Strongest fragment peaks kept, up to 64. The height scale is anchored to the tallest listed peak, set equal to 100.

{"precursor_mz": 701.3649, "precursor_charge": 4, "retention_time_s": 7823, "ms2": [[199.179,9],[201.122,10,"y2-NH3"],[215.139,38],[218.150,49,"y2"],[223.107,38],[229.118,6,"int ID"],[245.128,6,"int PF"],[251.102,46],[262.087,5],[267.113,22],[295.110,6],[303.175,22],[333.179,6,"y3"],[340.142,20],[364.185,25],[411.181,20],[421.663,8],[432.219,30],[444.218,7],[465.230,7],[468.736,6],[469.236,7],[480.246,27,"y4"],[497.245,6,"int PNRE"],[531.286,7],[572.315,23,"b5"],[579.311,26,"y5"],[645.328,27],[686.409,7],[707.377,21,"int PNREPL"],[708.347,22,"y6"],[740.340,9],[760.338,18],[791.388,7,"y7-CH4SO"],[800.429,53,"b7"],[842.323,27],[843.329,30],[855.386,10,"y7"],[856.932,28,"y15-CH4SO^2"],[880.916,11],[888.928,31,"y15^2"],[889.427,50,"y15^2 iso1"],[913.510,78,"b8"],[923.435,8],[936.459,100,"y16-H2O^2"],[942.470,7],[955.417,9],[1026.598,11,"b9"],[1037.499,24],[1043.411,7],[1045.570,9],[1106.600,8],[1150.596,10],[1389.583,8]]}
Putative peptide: KPFAQIDLLPNREPLSQM(ox)EVFDAK
Estimated confidence: highly likely
Next best: none in contention
Formula: C126H200N32O38S
Mass error: -4.2 ppm
Explained intensity: 51%
Backbone bonds with an ion: 10 of 23
Protein's organism: Saccharomyces cerevisiae
Neutral mass: 2801.430 Da
Order taken from the database: K1-Q5, I6-D7, P10-Q17, A23-K24
Likely co-fragmented peptide: AMHAMANDLTIIQHETC(mmts)LDNVEQR [z=4] - y2 303.175, b3 340.142, b4 411.181, y3 432.219, y4 531.286, y5 645.328, b8 842.323, y11 1389.583

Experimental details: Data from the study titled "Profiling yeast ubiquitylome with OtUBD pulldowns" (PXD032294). The sample comes from Saccharomyces cerevisiae. Sample conditions: material: whole cell lysate, affinity pulldown eluate; medium: YPD; time: mid-exponential phase. Enzymatic digestion was performed using trypsin. The instrument used was Q Exactive.